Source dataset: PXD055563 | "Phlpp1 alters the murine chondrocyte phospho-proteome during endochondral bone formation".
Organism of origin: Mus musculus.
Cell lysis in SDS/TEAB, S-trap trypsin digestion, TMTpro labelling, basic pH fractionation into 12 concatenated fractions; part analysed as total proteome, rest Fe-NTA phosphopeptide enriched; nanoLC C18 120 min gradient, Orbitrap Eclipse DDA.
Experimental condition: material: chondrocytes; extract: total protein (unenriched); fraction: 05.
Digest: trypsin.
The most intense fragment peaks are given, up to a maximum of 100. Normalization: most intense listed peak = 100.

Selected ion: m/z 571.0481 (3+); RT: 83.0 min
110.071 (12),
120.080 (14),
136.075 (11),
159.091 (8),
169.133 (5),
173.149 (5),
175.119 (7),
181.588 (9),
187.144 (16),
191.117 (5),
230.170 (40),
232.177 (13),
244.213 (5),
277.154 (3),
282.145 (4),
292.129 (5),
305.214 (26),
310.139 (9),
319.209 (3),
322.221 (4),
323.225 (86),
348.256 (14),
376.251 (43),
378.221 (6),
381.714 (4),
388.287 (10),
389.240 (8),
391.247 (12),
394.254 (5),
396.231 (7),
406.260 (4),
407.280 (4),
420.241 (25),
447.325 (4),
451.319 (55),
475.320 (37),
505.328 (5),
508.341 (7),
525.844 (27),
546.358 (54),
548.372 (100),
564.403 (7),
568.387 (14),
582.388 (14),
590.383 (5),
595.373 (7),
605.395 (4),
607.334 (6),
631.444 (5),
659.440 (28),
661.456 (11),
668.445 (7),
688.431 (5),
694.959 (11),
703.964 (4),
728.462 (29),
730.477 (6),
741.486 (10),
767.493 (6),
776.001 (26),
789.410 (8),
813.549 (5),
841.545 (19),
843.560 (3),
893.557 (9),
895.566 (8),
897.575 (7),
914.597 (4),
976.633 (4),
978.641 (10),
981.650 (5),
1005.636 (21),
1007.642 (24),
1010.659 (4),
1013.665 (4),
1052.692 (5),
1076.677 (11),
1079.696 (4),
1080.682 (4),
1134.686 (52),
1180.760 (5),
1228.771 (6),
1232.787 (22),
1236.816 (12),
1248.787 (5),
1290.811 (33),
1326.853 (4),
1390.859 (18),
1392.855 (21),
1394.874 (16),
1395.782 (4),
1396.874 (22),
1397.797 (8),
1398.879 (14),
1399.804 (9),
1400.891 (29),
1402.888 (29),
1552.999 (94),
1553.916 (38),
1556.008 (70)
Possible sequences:
1. [TMTpro]-AK[TMTpro]EIIPK[TMTpro] | 0.35
2. [TMTpro]-AK[TMTpro]EILPK[TMTpro] | 0.35
3. [TMTpro]-ALELK[TMTpro]PK[TMTpro] | 0.10
Matched peaks (top candidate): 451.319 is y1 | 548.372 is y2 | 661.456 is y3 | 668.445 is y6(2+) | 376.251 is b1 | 525.844 is b4(2+) | 582.388 is b5(2+) | 659.440 is y6-18(2+) | 348.256 is a1 | 305.214 is whole tag